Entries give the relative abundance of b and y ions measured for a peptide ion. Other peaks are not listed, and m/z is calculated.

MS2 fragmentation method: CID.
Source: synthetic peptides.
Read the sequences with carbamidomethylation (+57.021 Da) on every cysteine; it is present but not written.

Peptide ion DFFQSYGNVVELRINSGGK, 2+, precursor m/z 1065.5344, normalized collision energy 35
348.188 = 7% = y4
410.171 = 8% = b3
462.231 = 13% = y5
487.275 = 1% = y9^2
538.230 = 5% = b4
575.315 = 18% = y6
586.343 = 6% = y11^2
625.262 = 9% = b5
643.365 = 5% = y12^2
671.875 = 4% = y13^2
731.416 = 61% = y7
753.407 = 12% = y14^2
778.381 = 8% = b13^2
788.325 = 11% = b6
834.923 = 1% = b14^2
844.500 = 100% = y8
845.346 = 55% = b7
860.952 = 31% = y16^2
935.460 = 19% = b16^2
959.389 = 10% = b8
963.971 = 1% = b17^2
973.543 = 98% = y9
992.482 = 6% = b18^2
1058.458 = 4% = b9
1072.611 = 46% = y10
1157.526 = 11% = b10
1171.679 = 31% = y11
1285.722 = 23% = y12
1286.569 = 30% = b11
1342.744 = 88% = y13
1399.653 = 6% = b12
1505.807 = 39% = y14
1555.754 = 19% = b13
1592.839 = 40% = y15
1668.838 = 14% = b14
1720.898 = 6% = y16
1782.881 = 13% = b15
1867.966 = 1% = y17
1869.913 = 6% = b16
1926.934 = 4% = b17
1983.956 = 2% = b18

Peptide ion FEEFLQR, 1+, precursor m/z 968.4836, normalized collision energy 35
277.118 = 4% = b2
303.178 = 1% = y2
406.161 = 8% = b3
416.262 = 4% = y3
553.229 = 5% = b4
563.330 = 65% = y4
666.313 = 5% = b5
692.373 = 100% = y5
794.372 = 3% = b6
821.415 = 4% = y6

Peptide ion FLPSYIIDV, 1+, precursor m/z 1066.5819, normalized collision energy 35
346.197 = 1% = y3
358.213 = 1% = b3
459.281 = 1% = y4
608.308 = 13% = b5
622.345 = 3% = y5
709.377 = 1% = y6
721.392 = 73% = b6
806.429 = 100% = y7
834.476 = 57% = b7
919.513 = 1% = y8
949.503 = 27% = b8

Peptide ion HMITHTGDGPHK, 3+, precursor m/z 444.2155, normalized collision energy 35
147.113 = 1% = y1
219.627 = 1% = y4^2
242.123 = 1% = b4^2
269.107 = 2% = b2
277.140 = 1% = y5^2
284.172 = 1% = y2
305.651 = 1% = y6^2
310.652 = 5% = b5^2
356.175 = 3% = y7^2
361.176 = 5% = b6^2
381.224 = 1% = y3
382.191 = 1% = b3
389.687 = 2% = b7^2
424.704 = 3% = y8^2
438.246 = 100% = y4
447.200 = 1% = b8^2
475.711 = 1% = b9^2
483.238 = 1% = b4
524.237 = 1% = b10^2
531.770 = 3% = y10^2
553.273 = 2% = y5
592.767 = 9% = b11^2
597.290 = 6% = y11^2
610.294 = 3% = y6
620.297 = 2% = b5
711.342 = 2% = y7
721.345 = 1% = b6
893.393 = 1% = b8
949.449 = 1% = y9
950.415 = 1% = b9

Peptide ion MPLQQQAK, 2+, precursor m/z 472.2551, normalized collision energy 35
147.113 = 3% = y1
218.150 = 3% = y2
229.101 = 4% = b2
237.637 = 1% = y4^2
342.185 = 15% = b3
346.208 = 3% = y3
358.208 = 12% = y6^2
406.735 = 100% = y7^2
474.267 = 1% = y4
598.302 = 2% = b5
602.326 = 17% = y5
715.410 = 26% = y6
726.360 = 3% = b6
797.397 = 8% = b7
812.462 = 39% = y7

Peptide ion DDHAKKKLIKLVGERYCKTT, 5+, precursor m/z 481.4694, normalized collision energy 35
175.108 = 1% = y3^2
184.564 = 1% = b3^2
189.756 = 1% = b5^3
220.082 = 1% = b4^2
221.113 = 6% = y2
231.061 = 5% = b2
232.454 = 1% = b6^3
255.123 = 1% = y4^2
275.152 = 1% = b7^3
284.130 = 2% = b5^2
312.847 = 1% = b8^3
319.820 = 1% = y7^3
336.655 = 1% = y5^2
348.177 = 21% = b6^2
349.208 = 6% = y3
350.542 = 10% = b9^3
368.120 = 9% = b3
371.850 = 14% = y9^3
393.240 = 40% = b10^3
412.225 = 8% = b7^2
414.705 = 9% = y6^2
430.935 = 66% = b11^3
439.157 = 14% = b4
452.243 = 29% = y11^3
463.957 = 51% = b12^3
489.938 = 13% = y12^3
525.309 = 26% = b9^2
527.632 = 37% = y13^3
557.271 = 93% = y9^2
570.331 = 34% = y14^3
589.356 = 100% = b10^2
613.029 = 5% = y15^3
613.814 = 67% = y10^2
632.367 = 2% = b16^3
645.898 = 25% = b11^2
655.727 = 3% = y16^3
672.302 = 2% = y5
677.861 = 12% = y11^2
679.406 = 6% = y17^3
685.710 = 8% = b17^3
695.347 = 5% = b6
695.432 = 5% = b12^2
728.409 = 9% = b18^3
734.403 = 5% = y12^2
763.435 = 1% = y19^3
788.464 = 1% = b14^2
790.945 = 1% = y13^2
823.442 = 1% = b7
828.403 = 1% = y6
854.993 = 1% = y14^2
866.515 = 1% = b15^2
936.526 = 1% = b8
948.047 = 1% = b16^2
957.446 = 1% = y7
1014.467 = 2% = y8
1018.606 = 1% = y17^2
1028.062 = 1% = b17^2
1049.610 = 3% = b9
1113.536 = 1% = y9
1144.649 = 1% = y19^2
1226.620 = 1% = y10
1290.789 = 1% = b11

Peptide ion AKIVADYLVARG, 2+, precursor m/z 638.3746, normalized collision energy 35
200.139 = 14% = b2
232.140 = 4% = y2
303.178 = 10% = y3
313.223 = 20% = b3
381.213 = 2% = b7^2
397.214 = 1% = y7^2
402.246 = 19% = y4
412.292 = 30% = b4
432.732 = 2% = y8^2
482.267 = 3% = y9^2
483.329 = 17% = b5
487.289 = 3% = b9^2
515.330 = 19% = y5
598.356 = 27% = b6
600.859 = 62% = b11^2
602.856 = 26% = y11^2
678.393 = 46% = y6
761.419 = 11% = b7
793.420 = 47% = y7
864.457 = 93% = y8
874.503 = 16% = b8
963.526 = 100% = y9
973.572 = 15% = b9
1044.609 = 7% = b10
1076.610 = 90% = y10
1200.710 = 1% = b11

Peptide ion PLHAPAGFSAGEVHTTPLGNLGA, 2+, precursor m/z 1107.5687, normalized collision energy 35
348.203 = 2% = b3
374.203 = 1% = y4
419.240 = 19% = b4
431.225 = 1% = y5
544.309 = 2% = y6
568.280 = 1% = b12^2
587.330 = 6% = b6
633.328 = 1% = y13^2
641.362 = 41% = y7
644.352 = 3% = b7
668.846 = 1% = y14^2
686.344 = 1% = b14^2
712.362 = 1% = y15^2
742.409 = 10% = y8
785.897 = 1% = y16^2
787.392 = 5% = b16^2
791.420 = 17% = b8
835.918 = 1% = b17^2
843.457 = 7% = y9
878.452 = 7% = b9
892.460 = 8% = b18^2
898.452 = 6% = y19^2
920.971 = 9% = b19^2
933.971 = 14% = y20^2
949.489 = 10% = b10
977.992 = 24% = b20^2
980.516 = 33% = y10
1002.500 = 25% = y21^2
1006.510 = 3% = b11
1034.534 = 58% = b21^2
1063.045 = 35% = b22^2
1079.584 = 23% = y11
1135.553 = 20% = b12
1208.627 = 3% = y12
1234.621 = 32% = b13
1265.648 = 15% = y13
1336.686 = 7% = y14
1371.680 = 22% = b14
1423.718 = 18% = y15
1472.728 = 16% = b15
1570.786 = 6% = y16
1573.776 = 31% = b16
1627.807 = 12% = y17
1670.828 = 1% = b17
1698.845 = 4% = y18
1783.913 = 5% = b18
1795.897 = 100% = y19
1866.934 = 18% = y20

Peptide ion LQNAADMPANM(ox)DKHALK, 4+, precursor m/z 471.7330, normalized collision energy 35
147.113 = 1% = y1
156.769 = 1% = y4^3
166.121 = 1% = y3^2
199.467 = 1% = y5^3
234.650 = 1% = y4^2
237.810 = 1% = y6^3
242.150 = 3% = b2
260.197 = 1% = y2
298.698 = 2% = y5^2
331.234 = 1% = y3
348.515 = 1% = y9^3
356.193 = 1% = b3
356.211 = 1% = y6^2
380.866 = 59% = y10^3
424.546 = 16% = y11^3
427.230 = 8% = b4
462.888 = 20% = y12^3
486.567 = 2% = y13^3
486.750 = 2% = y8^2
498.267 = 3% = b5
510.246 = 1% = y14^3
518.566 = 1% = b14^3
522.269 = 8% = y9^2
542.245 = 4% = b15^3
548.261 = 7% = y15^3
570.795 = 100% = y10^2
590.947 = 1% = y16^3
596.388 = 2% = y5
613.294 = 51% = b6
636.315 = 8% = y11^2
693.829 = 23% = y12^2
708.816 = 1% = b13^2
711.415 = 1% = y6
729.347 = 3% = y13^2
744.334 = 6% = b7
764.866 = 1% = y14^2
777.345 = 1% = b14^2
821.887 = 1% = y15^2
858.450 = 1% = y7
869.406 = 1% = b16^2
885.917 = 1% = y16^2
972.493 = 1% = y8
1026.467 = 1% = b10